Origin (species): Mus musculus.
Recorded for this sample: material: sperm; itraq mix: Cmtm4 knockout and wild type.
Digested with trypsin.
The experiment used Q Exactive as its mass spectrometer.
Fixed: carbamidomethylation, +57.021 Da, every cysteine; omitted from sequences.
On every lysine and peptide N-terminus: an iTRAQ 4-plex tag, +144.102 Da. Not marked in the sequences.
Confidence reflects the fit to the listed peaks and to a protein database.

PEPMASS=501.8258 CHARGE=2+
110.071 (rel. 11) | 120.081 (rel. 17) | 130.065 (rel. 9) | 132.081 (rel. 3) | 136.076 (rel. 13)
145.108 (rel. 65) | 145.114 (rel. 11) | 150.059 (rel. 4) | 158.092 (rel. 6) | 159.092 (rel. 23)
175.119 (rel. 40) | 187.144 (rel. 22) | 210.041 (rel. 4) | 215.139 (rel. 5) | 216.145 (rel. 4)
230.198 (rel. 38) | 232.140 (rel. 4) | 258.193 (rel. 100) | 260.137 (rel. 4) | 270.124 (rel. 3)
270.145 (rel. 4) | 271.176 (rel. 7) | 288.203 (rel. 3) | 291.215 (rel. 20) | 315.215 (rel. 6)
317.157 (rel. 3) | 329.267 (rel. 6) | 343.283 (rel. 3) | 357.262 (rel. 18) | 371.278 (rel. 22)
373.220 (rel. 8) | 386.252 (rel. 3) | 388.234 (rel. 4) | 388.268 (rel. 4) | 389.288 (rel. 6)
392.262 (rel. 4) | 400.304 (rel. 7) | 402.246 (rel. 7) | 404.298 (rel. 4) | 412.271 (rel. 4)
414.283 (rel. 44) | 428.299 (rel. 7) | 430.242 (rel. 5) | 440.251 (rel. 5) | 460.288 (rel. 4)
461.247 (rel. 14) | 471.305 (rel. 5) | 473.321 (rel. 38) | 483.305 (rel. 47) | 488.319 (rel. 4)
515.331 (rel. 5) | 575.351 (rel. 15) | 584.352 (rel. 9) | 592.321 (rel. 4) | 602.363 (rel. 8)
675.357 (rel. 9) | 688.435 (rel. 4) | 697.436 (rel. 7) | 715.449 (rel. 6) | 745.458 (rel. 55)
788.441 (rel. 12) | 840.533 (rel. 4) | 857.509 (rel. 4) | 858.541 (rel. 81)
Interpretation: LGISSLIR (prob. 0.99)
Theoretical neutral mass: 1001.6355 Da
Precursor error: +1.5 ppm
Backbone bonds with an ion: 7 of 7
From protein: Glycogen debranching enzyme (Agl, F8VPN4)
Residues: 571-578
Taxon: Mus musculus
Identified fragments:
- whole tag, 145.108
- y(1)-NH3, 158.092
- y(1), 175.119
- a(1), 230.198
- b(1), 258.193
- y(2)-NH3, 271.176
- y(2), 288.203
- b(2), 315.215
- a(3), 400.304
- b(3), 428.299
- y(4), 488.319
- b(4), 515.331
- y(5), 575.351
- b(5)-H2O, 584.352
- b(5), 602.363
- y(6), 688.435
- b(6)-H2O, 697.436
- b(6), 715.449
- y(7), 745.458